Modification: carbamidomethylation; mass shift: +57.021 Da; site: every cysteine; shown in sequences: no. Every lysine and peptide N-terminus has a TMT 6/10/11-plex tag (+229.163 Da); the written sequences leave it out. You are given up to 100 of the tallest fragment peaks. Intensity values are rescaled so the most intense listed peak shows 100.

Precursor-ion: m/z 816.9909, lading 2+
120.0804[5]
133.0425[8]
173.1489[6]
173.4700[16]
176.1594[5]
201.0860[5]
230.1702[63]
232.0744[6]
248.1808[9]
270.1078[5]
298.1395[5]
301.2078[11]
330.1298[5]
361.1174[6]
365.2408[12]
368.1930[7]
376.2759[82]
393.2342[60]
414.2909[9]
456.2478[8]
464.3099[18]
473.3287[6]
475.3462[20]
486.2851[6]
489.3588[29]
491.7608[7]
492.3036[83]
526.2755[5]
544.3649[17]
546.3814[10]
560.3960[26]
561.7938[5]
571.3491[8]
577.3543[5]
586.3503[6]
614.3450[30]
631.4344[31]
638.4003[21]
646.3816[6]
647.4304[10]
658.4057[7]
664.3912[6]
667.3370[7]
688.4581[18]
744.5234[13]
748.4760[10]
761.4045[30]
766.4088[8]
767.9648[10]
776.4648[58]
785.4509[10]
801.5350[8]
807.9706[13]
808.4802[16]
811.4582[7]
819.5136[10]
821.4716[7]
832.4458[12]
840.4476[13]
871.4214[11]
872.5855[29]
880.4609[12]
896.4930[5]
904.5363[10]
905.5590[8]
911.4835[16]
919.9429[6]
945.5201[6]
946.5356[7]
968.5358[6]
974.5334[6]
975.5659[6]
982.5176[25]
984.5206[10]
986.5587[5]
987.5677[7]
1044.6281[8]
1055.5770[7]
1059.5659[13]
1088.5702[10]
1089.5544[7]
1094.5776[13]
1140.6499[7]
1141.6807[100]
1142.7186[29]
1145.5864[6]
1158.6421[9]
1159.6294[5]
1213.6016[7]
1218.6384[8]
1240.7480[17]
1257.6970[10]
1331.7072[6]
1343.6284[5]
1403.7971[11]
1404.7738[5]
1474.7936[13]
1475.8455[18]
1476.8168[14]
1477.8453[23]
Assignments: 376.2759 y1 +K, 475.3462 y2 +V, 688.4581 y4 +NV, 801.5350 y5 +I, 872.5855 y6 +A, 1044.6281 y8 +GD, 1141.6807 y9 +P, 571.3491 y9(2+), 1240.7480 y10 +V, 393.2342 b1 +Y, 492.3036 b2 +V, 646.3816 b4 +PG, 761.4045 b5 +D, 832.4458 b6 +A, 945.5201 b7 +I, 1059.5659 b8 +N, 1158.6421 b9 +V, 1257.6970 b10 +V, 365.2408 a1, 464.3099 a2, 808.4802 p-NH3(2+), 270.1078 PGD internal, 230.1702 cleaved tag
Peptide call: YVPGDAINVVK, 99%
Chemical formula: C70[13C]8H127N15[15N]2O20; Theoretical neutral mass: 1631.9652 Da; Precursor error: +1.2 ppm; Bonds covered: 10 of 10; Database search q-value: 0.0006; Precursor neutral mass: 1631.967 Da; Specificity: one end was not made by the enzyme; Order not shown by the fragments: none

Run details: Species: Chlamydomonas reinhardtii. Experimental condition: material: extracellular vesicles from culture medium. Proteins were proteolysed with trypsin. Instrument: Orbitrap Fusion (fragmentation by HCD).